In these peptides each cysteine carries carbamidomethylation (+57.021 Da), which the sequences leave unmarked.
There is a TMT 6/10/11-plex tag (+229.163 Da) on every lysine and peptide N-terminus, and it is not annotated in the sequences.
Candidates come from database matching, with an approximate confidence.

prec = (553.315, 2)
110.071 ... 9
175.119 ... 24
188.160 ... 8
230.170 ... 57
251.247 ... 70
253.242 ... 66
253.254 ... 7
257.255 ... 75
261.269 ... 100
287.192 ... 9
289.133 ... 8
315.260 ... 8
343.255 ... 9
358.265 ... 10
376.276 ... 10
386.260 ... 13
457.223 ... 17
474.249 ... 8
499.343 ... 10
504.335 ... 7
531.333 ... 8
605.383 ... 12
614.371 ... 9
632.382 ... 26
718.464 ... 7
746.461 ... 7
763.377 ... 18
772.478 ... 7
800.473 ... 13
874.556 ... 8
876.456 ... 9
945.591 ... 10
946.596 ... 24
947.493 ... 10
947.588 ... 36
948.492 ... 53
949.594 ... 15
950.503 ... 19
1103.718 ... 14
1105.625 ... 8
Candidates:
- LTSTPAMR (99%)
Mods: only the fixed ones; Theoretical neutral mass: 1104.6164 Da; Explained intensity: 26%; Cleavages seen: 5 of 7; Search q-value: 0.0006; Precursor neutral mass: 1104.615 Da
Interpreted peaks:
175.119 y1
474.249 y4
763.377 y7
343.255 b1
531.333 b3
632.382 b4
800.473 b6
289.133 y2-NH3
457.223 y4-NH3
614.371 b4-H2O
315.260 a1
772.478 a6
1105.625 precursor
230.170 whole tag

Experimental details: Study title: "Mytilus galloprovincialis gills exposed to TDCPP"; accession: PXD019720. Sample: Mytilus galloprovincialis. Sample conditions: run type: fraction series; material: gills; mixed conditions: control, solvent control (acetone) and TDCPP 10 µg/L at 7 and 28 days; extract: high pH reversed-phase peptide fraction; fraction: fraction 7. Peptides were produced with trypsin as the protease. Acquisition was done on LTQ Orbitrap Elite.